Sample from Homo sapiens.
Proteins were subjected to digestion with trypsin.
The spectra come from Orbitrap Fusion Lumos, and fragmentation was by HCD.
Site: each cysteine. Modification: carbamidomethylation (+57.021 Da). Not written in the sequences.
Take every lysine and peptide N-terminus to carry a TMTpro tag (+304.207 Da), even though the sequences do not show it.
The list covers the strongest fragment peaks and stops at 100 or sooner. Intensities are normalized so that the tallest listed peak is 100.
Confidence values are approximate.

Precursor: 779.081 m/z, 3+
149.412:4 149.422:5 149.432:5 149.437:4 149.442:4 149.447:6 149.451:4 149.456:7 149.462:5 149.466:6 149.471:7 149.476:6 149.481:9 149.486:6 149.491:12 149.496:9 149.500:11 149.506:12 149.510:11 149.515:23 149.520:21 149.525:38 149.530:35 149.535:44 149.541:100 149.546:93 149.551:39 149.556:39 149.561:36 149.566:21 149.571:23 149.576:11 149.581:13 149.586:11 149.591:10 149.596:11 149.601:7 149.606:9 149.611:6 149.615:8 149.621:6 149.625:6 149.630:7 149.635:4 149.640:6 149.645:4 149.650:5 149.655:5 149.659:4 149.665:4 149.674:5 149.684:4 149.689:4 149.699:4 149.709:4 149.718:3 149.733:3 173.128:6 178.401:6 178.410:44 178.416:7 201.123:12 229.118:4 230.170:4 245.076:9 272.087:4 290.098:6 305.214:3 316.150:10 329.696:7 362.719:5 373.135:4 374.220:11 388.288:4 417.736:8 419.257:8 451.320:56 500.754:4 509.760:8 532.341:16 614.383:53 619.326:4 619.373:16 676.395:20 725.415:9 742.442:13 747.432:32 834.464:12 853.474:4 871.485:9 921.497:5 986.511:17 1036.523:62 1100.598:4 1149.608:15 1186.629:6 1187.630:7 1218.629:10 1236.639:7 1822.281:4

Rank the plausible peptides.
NISGASSDISLDEQYK (99%)

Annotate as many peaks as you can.
y1: 451.320
y2: 614.383
y3: 742.442
y4: 871.485
y5: 986.511
y7: 1186.629
b1: 419.257
b2: 532.341
b3: 619.373
b4: 676.395
b5: 747.432
b6: 834.464
b7: 921.497
b8: 1036.523
b9: 1149.608
b10: 1236.639
y3-NH3: 725.415
y4-H2O: 853.474
b10-H2O: 1218.629
internal-SSD-H2O: 272.087
internal-SSD: 290.098
internal-SDI: 316.150
internal-DEQ: 373.135
whole tag: 305.214
y7 isotope: 1187.630

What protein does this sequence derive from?
Oxysterol-binding protein 1 (OSBP, P22059), residues 380 to 395.

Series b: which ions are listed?
b1, b2, b3, b4, b5, b6, b7, b8, b9 and b10.

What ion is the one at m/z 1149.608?
Identity of m/z 1149.608: b9 - the first 9 residues (NISGASSDI), charge 1+.